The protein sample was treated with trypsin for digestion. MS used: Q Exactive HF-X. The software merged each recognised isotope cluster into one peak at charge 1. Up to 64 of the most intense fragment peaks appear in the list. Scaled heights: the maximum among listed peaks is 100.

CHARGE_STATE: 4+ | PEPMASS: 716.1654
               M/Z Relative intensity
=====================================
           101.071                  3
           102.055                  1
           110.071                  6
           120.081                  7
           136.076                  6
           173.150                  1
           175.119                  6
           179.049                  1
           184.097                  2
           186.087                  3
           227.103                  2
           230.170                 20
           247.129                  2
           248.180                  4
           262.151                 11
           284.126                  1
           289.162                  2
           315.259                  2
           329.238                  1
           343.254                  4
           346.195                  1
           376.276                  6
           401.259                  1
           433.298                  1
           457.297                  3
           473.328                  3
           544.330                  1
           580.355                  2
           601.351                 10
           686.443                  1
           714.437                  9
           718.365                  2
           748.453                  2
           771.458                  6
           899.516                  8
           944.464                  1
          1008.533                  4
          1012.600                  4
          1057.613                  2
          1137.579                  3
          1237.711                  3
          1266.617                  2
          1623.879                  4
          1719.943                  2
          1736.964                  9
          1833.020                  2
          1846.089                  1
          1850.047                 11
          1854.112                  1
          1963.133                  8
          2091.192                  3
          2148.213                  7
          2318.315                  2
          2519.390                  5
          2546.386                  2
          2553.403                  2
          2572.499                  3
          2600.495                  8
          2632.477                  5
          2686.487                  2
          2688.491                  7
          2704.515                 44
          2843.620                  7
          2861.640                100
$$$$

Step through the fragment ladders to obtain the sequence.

In neutral form, the 4+ precursor at m/z 716.1654 has a mass of 2860.632 Da.

From a start of water plus a proton (19.018), the y ions read from the C-terminal end:
y1 175.119: +156.101 = R
y2 262.151: +87.032 = S
y4 748.453: +486.302 = a gap that fits E + K(+229.16) (order open)
y6 1008.533: +260.080 = a gap that fits E + M (order open)
y7 1137.579: +129.046 = E
y8 1266.617: +129.038 = E
y9 1623.879: +357.262 = K(+229.16)
y10 1736.964: +113.085 = L/I
y11 1850.047: +113.083 = L/I
y12 1963.133: +113.086 = L/I
y13 2091.192: +128.059 = Q
y14 2148.213: +57.021 = G
y16 2318.315: +170.102 = a gap that fits A + V, or G + L/I (order open)
y18 2519.390: +201.075 = a gap that fits N + S (order open)
MH+ exceeds the last y ion by 342.25, corresponding to L/I with the terminal +229.16

For the b series, read from the N-terminus and start from a proton (1.007):
b1 343.254: +342.247 = L/I with the terminal +229.16
b2 457.297: +114.043 = N
b3 544.330: +87.033 = S
b4 601.351: +57.021 = G
b5 714.437: +113.086 = L/I
b6 771.458: +57.021 = G
b7 899.516: +128.058 = Q
b8 1012.600: +113.084 = L/I
b(n) 1854.112: +841.512 = an unread stretch
b(n) 2600.495: +746.383 = an unread stretch
From the final b ion to the full peptide (MH+, water subtracted): 243.13 = a gap that fits R + S (order open)

The steps fix [TMT6plex]-LNSGLGQLLLK[TMT6plex]EE<260.080><486.302>SR, where a mass stands for residues that they leave open. Leu and Ile weigh the same, so both are written L.

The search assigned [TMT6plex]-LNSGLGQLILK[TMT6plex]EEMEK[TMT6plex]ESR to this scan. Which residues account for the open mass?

ME accounts for the 260.080 gap (calc. 260.083).
K[TMT6plex]E accounts for the 486.302 gap (calc. 486.300).
The whole peptide comes to 2860.630 Da, against 2860.632 measured.

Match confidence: 99%
Matched peaks:
imm(Q): 101.071
imm(E): 102.055
y1+: 175.119
intact tag: 230.170
y2+: 262.151
a1+: 315.259
b1+: 343.254
b2+: 457.297
b3+: 544.330
b4+: 601.351
a5+: 686.443
b5+: 714.437
y4+: 748.453
b6+: 771.458
b7+: 899.516
y6+: 1008.533
b8+: 1012.600
y7+: 1137.579
y8+: 1266.617
y9+: 1623.879
y10-NH3+: 1719.943
y10+: 1736.964
y11-NH3+: 1833.020
y11+: 1850.047
b13+: 1854.112
y12+: 1963.133
y13+: 2091.192
y14+: 2148.213
y16+: 2318.315
y18+: 2519.390
a17+: 2572.499
b17+: 2600.495
precursor+: 2861.640